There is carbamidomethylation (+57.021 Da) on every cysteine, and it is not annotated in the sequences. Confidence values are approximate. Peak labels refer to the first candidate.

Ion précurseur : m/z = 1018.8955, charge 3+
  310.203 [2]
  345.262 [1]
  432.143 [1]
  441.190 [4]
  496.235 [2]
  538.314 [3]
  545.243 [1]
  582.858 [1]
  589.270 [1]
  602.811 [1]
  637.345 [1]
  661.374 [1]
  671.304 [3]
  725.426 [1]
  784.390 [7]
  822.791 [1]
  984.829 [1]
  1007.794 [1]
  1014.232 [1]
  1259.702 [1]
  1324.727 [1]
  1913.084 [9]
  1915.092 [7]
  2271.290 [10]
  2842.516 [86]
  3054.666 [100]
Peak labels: b5 (538.314), y11^2+ (582.858), y7 (725.426), b7 (784.390), y21 (2271.290), y26 (2842.516), precursor (3054.666)
ID: VLPVEDMPFLPNGRPLDIVLNPLGVPSR (60%)
Measured neutral mass: 3053.665 Da

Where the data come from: Protease: trypsin.